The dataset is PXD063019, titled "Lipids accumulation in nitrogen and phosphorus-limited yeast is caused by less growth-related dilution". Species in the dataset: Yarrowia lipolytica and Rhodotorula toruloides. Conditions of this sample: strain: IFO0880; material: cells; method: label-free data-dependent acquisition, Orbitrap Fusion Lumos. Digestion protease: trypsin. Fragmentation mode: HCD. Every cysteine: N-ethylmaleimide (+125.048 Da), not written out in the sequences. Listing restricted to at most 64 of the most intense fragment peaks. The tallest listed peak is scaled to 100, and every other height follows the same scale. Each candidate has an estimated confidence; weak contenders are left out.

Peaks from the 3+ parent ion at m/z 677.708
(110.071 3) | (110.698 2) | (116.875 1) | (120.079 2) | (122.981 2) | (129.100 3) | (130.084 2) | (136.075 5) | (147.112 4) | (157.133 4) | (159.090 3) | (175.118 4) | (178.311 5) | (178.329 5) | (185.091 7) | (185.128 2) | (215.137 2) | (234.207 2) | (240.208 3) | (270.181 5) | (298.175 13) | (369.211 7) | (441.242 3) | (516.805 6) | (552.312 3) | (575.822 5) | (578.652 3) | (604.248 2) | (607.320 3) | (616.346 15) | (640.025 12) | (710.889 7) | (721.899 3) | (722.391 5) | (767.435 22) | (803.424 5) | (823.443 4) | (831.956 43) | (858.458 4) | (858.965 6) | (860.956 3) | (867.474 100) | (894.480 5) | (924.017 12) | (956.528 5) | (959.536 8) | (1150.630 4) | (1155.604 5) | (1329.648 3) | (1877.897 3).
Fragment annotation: {"147.112": "y1", "956.528": "y8", "1150.630": "y10", "575.822": "y10^2", "767.435": "y13^2", "831.956": "y14^2", "867.474": "y15^2", "578.652": "y15^3", "924.017": "y16^2", "616.346": "y16^3", "959.536": "y17^2", "640.025": "y17^3", "185.091": "b2", "298.175": "b3", "369.211": "b4", "441.242": "b8^2", "710.889": "b13^2", "894.480": "b16^2", "130.084": "y1-17", "823.443": "y14-17^2", "858.458": "y15-18^2", "858.965": "y15-17^2", "1155.604": "b11-17", "270.181": "a3", "157.133": "int. AL-28", "185.128": "int. AL", "120.079": "F immonium"}
Proposed sequence: [Acetyl]-AALAELNRPPPFTRPNPK
Match probability: 99%
Calculated monoisotopic mass: 2030.1061 Da; Bond coverage: 10 of 17; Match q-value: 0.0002; Measured neutral mass: 2030.102 Da; Order not shown by the fragments: L6-R8, P11-T13, R14-N16